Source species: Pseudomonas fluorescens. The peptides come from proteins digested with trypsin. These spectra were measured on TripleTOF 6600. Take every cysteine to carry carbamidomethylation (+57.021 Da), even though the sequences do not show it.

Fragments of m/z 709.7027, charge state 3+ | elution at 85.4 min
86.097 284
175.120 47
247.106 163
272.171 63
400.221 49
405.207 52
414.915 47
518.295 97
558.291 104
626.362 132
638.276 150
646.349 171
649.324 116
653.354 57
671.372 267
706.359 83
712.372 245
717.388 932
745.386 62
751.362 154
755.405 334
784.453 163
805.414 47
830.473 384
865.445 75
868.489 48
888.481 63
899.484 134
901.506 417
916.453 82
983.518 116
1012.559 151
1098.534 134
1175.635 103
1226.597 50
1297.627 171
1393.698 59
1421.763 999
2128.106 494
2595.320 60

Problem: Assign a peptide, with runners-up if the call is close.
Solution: ARLDGIELDDQALAQITER
Posterior probability: 99%

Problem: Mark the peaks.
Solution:
y6: 717.388
y8: 901.506
y7: 830.473
b7: 755.405
immonium L/I: 86.097
y5: 646.349
b12: 1297.627
y9-NH3: 1012.559
b10: 1098.534
b6: 626.362
b12++: 649.324
b9: 983.518
y4: 518.295
b13-NH3: 1393.698
y3: 405.207
b11: 1226.597
b8: 868.489
y1: 175.120
b15++: 805.414